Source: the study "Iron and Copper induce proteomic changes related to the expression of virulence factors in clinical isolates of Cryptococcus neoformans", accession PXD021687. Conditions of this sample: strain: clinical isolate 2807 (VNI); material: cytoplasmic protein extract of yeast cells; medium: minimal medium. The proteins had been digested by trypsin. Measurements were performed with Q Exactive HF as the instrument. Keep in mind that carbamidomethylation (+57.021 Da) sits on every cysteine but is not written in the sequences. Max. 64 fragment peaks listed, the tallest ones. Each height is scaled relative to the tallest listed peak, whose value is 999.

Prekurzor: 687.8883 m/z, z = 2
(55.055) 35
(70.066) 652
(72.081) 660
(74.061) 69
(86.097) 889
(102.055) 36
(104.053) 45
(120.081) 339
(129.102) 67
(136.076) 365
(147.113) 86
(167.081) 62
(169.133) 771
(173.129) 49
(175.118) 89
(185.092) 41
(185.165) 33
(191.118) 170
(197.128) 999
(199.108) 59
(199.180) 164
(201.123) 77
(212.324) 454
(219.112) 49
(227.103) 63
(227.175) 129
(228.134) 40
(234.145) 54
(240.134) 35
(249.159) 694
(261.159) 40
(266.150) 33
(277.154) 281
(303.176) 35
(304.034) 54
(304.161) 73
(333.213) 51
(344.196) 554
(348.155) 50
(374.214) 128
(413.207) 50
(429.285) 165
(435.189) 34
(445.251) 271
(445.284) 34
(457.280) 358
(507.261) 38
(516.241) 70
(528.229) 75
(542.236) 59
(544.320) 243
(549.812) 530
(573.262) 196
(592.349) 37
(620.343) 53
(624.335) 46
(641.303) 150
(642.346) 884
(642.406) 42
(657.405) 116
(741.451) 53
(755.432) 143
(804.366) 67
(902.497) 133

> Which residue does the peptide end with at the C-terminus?
K, lysine.

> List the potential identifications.
YIPVFLPPDVSK (0.99)

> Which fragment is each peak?
70.066 imm. P, 72.081 imm. V, 86.097 imm. L/I, 120.081 imm. F, 129.102 y1-H2O, 136.076 imm. Y, 147.113 y1, 169.133 PV-CO internal, 197.128 PV internal, 234.145 y2, 249.159 a2, 261.159 FL internal, 277.154 b2, 333.213 y3, 344.196 PVF internal, 457.280 IPVF internal, 549.812 y10 2+, 592.349 a5, 620.343 b5, 624.335 y6-H2O, 642.346 y6, 755.432 y7, 902.497 y8